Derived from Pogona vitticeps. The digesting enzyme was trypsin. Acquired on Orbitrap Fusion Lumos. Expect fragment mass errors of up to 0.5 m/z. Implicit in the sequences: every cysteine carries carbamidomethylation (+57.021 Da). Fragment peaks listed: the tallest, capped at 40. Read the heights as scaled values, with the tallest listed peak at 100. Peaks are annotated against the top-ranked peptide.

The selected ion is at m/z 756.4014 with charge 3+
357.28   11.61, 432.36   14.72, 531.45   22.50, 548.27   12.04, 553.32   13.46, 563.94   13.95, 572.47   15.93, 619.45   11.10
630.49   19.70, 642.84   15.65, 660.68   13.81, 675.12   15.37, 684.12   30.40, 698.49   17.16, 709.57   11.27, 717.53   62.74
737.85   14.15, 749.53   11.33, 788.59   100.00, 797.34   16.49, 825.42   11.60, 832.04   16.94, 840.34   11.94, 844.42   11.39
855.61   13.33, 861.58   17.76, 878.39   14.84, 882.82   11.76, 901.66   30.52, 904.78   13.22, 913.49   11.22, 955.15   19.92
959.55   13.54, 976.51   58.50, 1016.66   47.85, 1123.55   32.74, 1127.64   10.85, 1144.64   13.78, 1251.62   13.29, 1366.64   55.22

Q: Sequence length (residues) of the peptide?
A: 20 amino acid residues.

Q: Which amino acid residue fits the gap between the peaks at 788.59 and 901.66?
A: With a residue mass of 113.08, leucine or isoleucine (L/I) matches the gap of 113.07.

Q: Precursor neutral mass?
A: In daltons, 2266.182, from (m/z − 1.00728) × 3.

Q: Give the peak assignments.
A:
- y4, 432.36
- y5, 531.45
- y6, 630.49
- y7, 717.53
- y8, 788.59
- y9, 901.66
- y10, 1016.66
- y11, 1144.64
- b6, 698.49
- b7, 861.58
- b8, 976.51
- b9, 1123.55
- b10, 1251.62
- b11, 1366.64
- b11(2+), 684.12
- y11-H2O(2+), 563.94
- b5-NH3, 553.32
- b7-NH3, 844.42
- b8-NH3, 959.55
- b11-H2O(2+), 675.12

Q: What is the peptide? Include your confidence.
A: VKVENQYDFQDIASVVALTK - 0.99

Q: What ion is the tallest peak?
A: Identity of m/z 788.59: y8 - the last 8 residues (ASVVALTK), charge 1+.

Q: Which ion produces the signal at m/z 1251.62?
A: Ion: b10. m/z: 1251.62. Corresponds to the first 10 residues (VKVENQYDFQ), charge 1+.

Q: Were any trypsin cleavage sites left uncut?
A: 1, namely after K2.

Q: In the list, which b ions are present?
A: b6, b7, b8, b9, b10 and b11.